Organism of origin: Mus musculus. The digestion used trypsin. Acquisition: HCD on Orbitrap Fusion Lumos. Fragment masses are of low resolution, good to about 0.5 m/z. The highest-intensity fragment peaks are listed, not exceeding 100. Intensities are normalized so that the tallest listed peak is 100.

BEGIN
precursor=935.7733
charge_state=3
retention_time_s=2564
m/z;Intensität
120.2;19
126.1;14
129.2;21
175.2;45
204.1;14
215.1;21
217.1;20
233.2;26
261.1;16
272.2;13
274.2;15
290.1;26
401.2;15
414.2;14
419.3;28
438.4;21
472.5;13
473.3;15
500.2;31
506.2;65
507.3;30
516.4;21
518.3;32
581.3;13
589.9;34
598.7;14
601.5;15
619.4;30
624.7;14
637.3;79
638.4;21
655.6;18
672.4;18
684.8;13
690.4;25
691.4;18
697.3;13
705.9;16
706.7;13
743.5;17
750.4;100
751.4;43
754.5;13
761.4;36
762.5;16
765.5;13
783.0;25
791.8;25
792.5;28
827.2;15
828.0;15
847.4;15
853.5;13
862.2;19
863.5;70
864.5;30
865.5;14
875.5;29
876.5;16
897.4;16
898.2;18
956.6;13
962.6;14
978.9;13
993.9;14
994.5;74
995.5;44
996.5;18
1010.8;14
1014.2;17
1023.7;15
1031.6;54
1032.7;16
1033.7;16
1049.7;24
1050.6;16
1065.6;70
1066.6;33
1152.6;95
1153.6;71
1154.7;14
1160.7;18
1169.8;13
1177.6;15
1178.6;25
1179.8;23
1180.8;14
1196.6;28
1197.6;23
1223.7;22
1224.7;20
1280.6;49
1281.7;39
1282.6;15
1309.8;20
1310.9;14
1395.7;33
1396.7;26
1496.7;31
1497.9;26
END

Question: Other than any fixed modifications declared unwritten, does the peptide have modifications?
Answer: No.

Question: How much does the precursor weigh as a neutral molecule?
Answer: 2804.298 Da, where the mass equals 3 times (m/z − 1.00728).

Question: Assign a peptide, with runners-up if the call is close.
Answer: PYGTVTAANSSFLTDGASAMLIMSEDR
Probability correct: 99%
Lower-ranked matches: none

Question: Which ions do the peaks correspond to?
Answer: 120.2 = immonium F; 175.2 = y1+; 233.2 = a2+; 261.1 = b2+; 272.2 = y2-H2O+; 401.2 = b4-H2O+ or y3-H2O+; 419.3 = y3+ or b4+; 506.2 = y4+; 507.3 = y4+ 13C; 518.3 = b5+; 619.4 = b6+; 637.3 = y5+; 638.4 = y5+ 13C; 655.6 = b13++; 672.4 = b7-H2O+; 690.4 = b7+; 705.9 = b14++; 750.4 = y6+; 751.4 = y6+ 13C; 754.5 = b15-H2O++; 761.4 = b8+; 762.5 = b8+ 13C; 783.0 = b16-H2O++; 862.2 = b18-H2O++; 863.5 = y7+; 864.5 = y7+ 13C; 875.5 = b9+; 876.5 = b9+ 13C; 962.6 = b10+; 994.5 = y8+; 995.5 = y8+ 13C; 1049.7 = b11+ or y20-H2O++; 1065.6 = y9+; 1066.6 = y9+ 13C; 1152.6 = y10+; 1153.6 = y10+ 13C; 1178.6 = b12-H2O+; 1179.8 = b12-H2O+ 13C; 1196.6 = b12+; 1197.6 = b12+ 13C; 1223.7 = y11+; 1224.7 = y11+ 13C; 1280.6 = y12+; 1281.7 = y12+ 13C; 1309.8 = b13+; 1310.9 = b13+ 13C; 1395.7 = y13+; 1396.7 = y13+ 13C; 1496.7 = y14+; 1497.9 = y14+ 13C

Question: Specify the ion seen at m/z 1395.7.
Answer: At m/z 1395.7: y13+, corresponding to the last 13 residues (DGASAMLIMSEDR), charge 1+.

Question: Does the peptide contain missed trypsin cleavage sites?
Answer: Zero missed sites.